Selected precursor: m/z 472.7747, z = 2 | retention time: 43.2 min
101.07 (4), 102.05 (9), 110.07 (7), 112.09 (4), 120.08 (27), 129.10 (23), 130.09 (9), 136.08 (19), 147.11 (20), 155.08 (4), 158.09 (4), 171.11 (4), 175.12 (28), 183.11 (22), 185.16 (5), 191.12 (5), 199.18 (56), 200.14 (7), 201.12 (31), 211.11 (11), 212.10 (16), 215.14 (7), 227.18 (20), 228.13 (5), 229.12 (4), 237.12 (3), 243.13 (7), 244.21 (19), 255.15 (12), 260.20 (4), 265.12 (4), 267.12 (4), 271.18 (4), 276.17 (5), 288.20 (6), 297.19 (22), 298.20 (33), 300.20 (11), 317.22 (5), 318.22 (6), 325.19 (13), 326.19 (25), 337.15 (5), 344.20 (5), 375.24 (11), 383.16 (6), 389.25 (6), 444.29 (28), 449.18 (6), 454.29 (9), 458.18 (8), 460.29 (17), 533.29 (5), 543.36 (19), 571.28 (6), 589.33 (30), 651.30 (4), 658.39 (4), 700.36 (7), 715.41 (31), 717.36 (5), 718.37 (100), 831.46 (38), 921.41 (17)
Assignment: ILEEAITR
Confidence: 0.99
Modified residues: none; Share of listed intensity explained: 36%; Bond coverage: 7 of 7; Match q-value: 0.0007; Neutral mass: 943.535 Da; Order not fixed by the main ion series: none
Peak labels: immonium E (102.05) | immonium R-NH3 (112.09) | y1-NH3 (158.09) | y1 (175.12) | a2 (199.18) | b2 (227.18) | y2 (276.17) | y3 (389.25) | y4 (460.29) | y5 (589.33) | y6-H2O (700.36) | y6 (718.37) | y7 (831.46)

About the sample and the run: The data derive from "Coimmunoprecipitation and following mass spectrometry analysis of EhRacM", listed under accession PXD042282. The sample originates from Entamoeba histolytica HM-1:IMSS. Recorded for this sample: strain: HM-1:IMSS; material: trophozoites; genotype: empty vector (pEhEx-HA mock); treatment: DSP crosslinking; medium: BIS medium; extract: anti-HA co-immunoprecipitation eluate. Protease: trypsin. The experiment used Orbitrap Fusion Lumos as its mass spectrometer.